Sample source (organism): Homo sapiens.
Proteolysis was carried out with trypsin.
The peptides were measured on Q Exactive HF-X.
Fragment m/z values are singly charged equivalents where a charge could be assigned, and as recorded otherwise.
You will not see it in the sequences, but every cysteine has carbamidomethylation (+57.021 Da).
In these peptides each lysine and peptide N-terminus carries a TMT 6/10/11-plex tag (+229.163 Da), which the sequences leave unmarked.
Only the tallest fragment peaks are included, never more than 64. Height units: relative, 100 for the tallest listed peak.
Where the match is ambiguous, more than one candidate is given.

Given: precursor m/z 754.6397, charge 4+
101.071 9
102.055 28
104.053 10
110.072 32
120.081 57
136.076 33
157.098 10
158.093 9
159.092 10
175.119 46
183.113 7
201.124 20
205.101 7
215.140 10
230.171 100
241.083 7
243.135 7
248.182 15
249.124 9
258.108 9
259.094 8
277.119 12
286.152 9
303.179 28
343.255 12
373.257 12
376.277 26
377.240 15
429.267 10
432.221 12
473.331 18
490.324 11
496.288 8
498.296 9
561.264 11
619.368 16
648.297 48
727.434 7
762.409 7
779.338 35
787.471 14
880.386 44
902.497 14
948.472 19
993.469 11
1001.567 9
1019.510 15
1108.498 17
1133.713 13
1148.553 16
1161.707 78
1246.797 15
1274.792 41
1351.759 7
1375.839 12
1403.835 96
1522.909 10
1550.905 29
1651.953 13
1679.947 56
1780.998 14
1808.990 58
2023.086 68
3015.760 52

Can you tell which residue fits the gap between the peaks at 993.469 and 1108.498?
Observed difference: 115.029. Matching residue: aspartate (D). Residue mass: 115.027.

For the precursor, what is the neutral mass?
3014.530 Da, where the mass equals 4 times (m/z − 1.00728).

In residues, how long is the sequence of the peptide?
The peptide is 21 residues long.

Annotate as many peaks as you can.
175.119 y1 | 303.179 y2 | 432.221 y3 | 561.264 y4 | 648.297 y5 | 779.338 y6 | 880.386 y7 | 993.469 y8 | 1108.498 y9 | 377.240 b1 | 490.324 b2 | 619.368 b3 | 1161.707 b6 | 1274.792 b7 | 1403.835 b8 | 1550.905 b9 | 1679.947 b10 | 1808.990 b11 | 2023.086 b13 | 158.093 y1-NH3 | 286.152 y2-NH3 | 1133.713 a6 | 1246.797 a7 | 1375.839 a8 | 1522.909 a9 | 1651.953 a10 | 1780.998 a11 | 215.140 int IT | 241.083 int EE-H2O | 243.135 int LE | 249.124 int EF-CO | 258.108 int EQ | 259.094 int EE | 277.119 int EF | 101.071 Imm-Q | 102.055 Imm-E | 104.053 Imm-M | 120.081 Imm-F | 230.171 whole tag

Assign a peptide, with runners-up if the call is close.
FLEANKIEFEEVDITMSEEQR
Confidence: 99%

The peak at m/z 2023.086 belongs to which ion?
At m/z 2023.086 the ion is b13, which denotes the first 13 residues (FLEANKIEFEEVD), charge 1+.